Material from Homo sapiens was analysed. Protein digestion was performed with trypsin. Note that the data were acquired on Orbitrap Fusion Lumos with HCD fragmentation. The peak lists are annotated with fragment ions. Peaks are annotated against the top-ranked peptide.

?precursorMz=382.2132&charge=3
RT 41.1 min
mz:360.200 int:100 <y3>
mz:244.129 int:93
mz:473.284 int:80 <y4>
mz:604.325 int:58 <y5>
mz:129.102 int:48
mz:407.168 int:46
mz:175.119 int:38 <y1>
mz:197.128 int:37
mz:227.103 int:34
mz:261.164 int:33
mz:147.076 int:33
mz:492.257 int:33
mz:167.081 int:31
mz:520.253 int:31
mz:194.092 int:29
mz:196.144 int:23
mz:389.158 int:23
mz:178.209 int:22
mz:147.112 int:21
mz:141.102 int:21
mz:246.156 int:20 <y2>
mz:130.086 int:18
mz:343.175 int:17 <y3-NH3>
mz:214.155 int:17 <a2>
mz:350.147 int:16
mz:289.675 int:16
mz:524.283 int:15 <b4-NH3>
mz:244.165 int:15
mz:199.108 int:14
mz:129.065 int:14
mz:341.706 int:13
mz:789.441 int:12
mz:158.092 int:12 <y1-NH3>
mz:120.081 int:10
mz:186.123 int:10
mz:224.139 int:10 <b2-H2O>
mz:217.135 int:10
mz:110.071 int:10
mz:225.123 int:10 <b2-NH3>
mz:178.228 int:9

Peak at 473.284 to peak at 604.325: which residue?
The residue matching the gap of 131.041 is methionine (M), residue mass 131.040.

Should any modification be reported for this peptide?
The answer is yes: a diglycine remnant of ubiquitin on K4.

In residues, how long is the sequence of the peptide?
It has 9 residues.

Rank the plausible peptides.
QIGK[+114.0429]MLNAR (99%)

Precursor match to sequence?
Calculation gives m/z 382.2134, hence an error of -0.4 ppm.

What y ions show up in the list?
y1, y2, y3, y4 and y5.

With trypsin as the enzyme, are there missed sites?
No, none.